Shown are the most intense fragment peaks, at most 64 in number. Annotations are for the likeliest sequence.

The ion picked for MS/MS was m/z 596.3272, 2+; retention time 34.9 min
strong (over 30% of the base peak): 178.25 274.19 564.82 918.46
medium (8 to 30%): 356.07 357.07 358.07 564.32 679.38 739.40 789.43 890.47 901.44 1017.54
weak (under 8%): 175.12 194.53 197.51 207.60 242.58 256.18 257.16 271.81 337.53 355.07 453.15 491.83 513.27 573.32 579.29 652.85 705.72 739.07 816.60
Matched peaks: 175.12 = y1 +R | 274.19 = y2 +V | 679.38 = y5 +YLE | 256.18 = b2 +RV | 513.27 = b4 +QE | 789.43 = b6 +YL | 918.46 = b7 +E | 1017.54 = b8 +V | 257.16 = y2-NH3 | 901.44 = b7-NH3 | 890.47 = a7
Top candidate: RVQEYLEVR (confident, 99%)
Protein match: Protein SLX4IP (SLX4IP, Q5VYV7); Position in protein: 52-60; Species: Homo sapiens

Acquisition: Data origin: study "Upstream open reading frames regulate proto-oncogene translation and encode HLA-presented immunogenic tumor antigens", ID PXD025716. organism=Homo sapiens. HLA class I immunoaffinity purification with pan-HLA antibody W6/32 from CD34-enriched progenitor cells; peptides separated on 25 cm PepMap nano-LC column, 90 min gradient, Orbitrap Fusion Lumos, data-dependent top-speed CID, m/z 400–650. Sample details: material: CD34-enriched hematopoietic progenitor cells from mobilized blood; clinical group: benign (no hematological malignancy); extract: HLA class I peptides (W6/32 immunoaffinity); method: nano-LC-MS/MS, Orbitrap Fusion Lumos, CID, positive. Peptides analyzed as is, no protease digest. Frag. method: CID.